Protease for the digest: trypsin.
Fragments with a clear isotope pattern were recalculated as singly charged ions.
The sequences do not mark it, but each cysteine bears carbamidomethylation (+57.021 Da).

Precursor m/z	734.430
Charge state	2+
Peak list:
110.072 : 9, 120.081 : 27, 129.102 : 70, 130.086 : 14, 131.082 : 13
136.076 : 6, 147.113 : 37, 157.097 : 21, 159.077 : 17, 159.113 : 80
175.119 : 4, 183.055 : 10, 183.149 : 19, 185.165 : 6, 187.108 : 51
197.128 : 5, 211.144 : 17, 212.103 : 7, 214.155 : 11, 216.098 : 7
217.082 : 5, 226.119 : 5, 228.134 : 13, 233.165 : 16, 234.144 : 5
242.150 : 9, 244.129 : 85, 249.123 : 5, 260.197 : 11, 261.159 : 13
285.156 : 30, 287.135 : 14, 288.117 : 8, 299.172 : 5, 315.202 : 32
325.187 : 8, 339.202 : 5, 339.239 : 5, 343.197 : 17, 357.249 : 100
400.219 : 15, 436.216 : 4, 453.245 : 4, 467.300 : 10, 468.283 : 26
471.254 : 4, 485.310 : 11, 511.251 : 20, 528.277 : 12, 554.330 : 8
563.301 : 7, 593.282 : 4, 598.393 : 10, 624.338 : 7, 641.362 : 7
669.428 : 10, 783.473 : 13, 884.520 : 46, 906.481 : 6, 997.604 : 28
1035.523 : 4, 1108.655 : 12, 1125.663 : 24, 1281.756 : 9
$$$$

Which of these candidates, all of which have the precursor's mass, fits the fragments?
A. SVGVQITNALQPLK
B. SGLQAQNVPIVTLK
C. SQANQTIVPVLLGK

(A)

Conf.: 99%
What each peak is:
129.10: y1-H2O
130.09: y1-NH3
147.11: y1
157.10: int(VG)
159.11: a2
183.15: int(PL-CO)
187.11: b2
211.14: int(PL)
214.16: int(QI-CO)
216.10: int(TN)
226.12: b3-H2O
228.13: int(VQ)
242.15: int(QI)
244.13: b3
260.20: y2
285.16: int(GVQ)
287.14: int(TNA)
299.17: int(NAL)
315.20: a4
325.19: b4-H2O
339.20: int(LQP)
339.24: y3-H2O
343.20: b4
357.25: y3
400.22: int(ITNA)
453.25: b5-H2O
467.30: y4-H2O
468.28: y4-NH3
471.25: b5
485.31: y4
554.33: y10-H2O(2+)
598.39: y5
669.43: y6
783.47: y7
884.52: y8
997.60: y9
1125.66: y10
1281.76: y12